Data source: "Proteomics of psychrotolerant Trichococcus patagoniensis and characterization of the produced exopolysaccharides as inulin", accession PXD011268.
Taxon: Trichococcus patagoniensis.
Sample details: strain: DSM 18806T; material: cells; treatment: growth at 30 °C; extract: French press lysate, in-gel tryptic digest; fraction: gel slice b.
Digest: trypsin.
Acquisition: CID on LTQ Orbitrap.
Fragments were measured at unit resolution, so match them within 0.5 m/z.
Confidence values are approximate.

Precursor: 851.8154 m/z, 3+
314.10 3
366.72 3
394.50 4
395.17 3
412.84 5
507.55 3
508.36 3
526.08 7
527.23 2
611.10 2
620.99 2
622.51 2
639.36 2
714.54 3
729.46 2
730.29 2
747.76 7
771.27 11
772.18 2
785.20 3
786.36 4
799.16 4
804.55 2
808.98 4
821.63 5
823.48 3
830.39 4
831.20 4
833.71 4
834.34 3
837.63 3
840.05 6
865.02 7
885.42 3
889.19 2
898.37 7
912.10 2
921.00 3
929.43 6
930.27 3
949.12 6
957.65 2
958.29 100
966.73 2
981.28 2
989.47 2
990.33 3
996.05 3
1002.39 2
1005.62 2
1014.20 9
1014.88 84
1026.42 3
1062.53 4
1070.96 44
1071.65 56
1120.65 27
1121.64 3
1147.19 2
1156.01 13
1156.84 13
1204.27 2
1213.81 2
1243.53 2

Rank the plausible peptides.
ELAVILGESALSKTDKLYVQFTK
Estimated probability: 99%

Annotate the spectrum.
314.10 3 b3
366.72 3 none
394.50 4 none
395.17 3 none
412.84 5 none
507.55 3 none
508.36 3 none
526.08 7 b5
527.23 2 b5 isotope
611.10 2 none
620.99 2 none
622.51 2 none
639.36 2 none
714.54 3 none
729.46 2 y12(2+)
730.29 2 none
747.76 7 none
771.27 11 y21(3+)
772.18 2 none
785.20 3 y6
786.36 4 none
799.16 4 none
804.55 2 none
808.98 4 none
821.63 5 none
823.48 3 none
830.39 4 none
831.20 4 none
833.71 4 none
834.34 3 none
837.63 3 none
840.05 6 none
865.02 7 y15(2+)
885.42 3 none
889.19 2 none
898.37 7 y7
912.10 2 none
921.00 3 none
929.43 6 y16(2+)
930.27 3 none
949.12 6 none
957.65 2 none
958.29 100 y17(2+)
966.73 2 none
981.28 2 none
989.47 2 none
990.33 3 none
996.05 3 none
1002.39 2 none
1005.62 2 none
1014.20 9 none
1014.88 84 y18(2+)
1026.42 3 y8
1062.53 4 none
1070.96 44 y19(2+)
1071.65 56 none
1120.65 27 y20(2+)
1121.64 3 none
1147.19 2 none
1156.01 13 y21(2+)
1156.84 13 none
1204.27 2 none
1213.81 2 none
1243.53 2 none